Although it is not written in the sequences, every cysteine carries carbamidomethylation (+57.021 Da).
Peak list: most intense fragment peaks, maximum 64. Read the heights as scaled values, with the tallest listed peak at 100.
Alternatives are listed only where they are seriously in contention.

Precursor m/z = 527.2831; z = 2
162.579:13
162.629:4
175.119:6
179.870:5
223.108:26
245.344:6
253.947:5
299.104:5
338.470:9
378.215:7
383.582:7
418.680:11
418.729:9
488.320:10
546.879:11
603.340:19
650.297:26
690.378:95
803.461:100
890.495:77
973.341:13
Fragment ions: y1 = 175.119, y4 = 488.320, y5 = 603.340, y6 = 690.378, y7 = 803.461, y8 = 890.495, a2 = 223.108
Rank 1: YSLSDLLSR
Probability: 99%
Mods: none
Elemental formula: C46H76N12O16
Calculated mass: 1052.5502 Da
Mass error: +1.3 ppm
Intensity explained: 72%
Backbone bonds with an ion: 6 of 8
Source protein: Signal-induced proliferation-associated 1-like protein 2 isoform X1 (LOC113056575, A0A6P6L3L2)
Location: 100-108
Observed mass: 1052.552 Da
Order not fixed by the main ion series: L6-S8

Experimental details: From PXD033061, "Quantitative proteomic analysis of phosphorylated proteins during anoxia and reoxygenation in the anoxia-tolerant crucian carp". The origin of the sample is Carassius carassius. Experimental condition: material: brain; extract: phosphopeptides (TiO2 enrichment). The peptides come from proteins digested with trypsin. Instrument for these spectra: Q Exactive.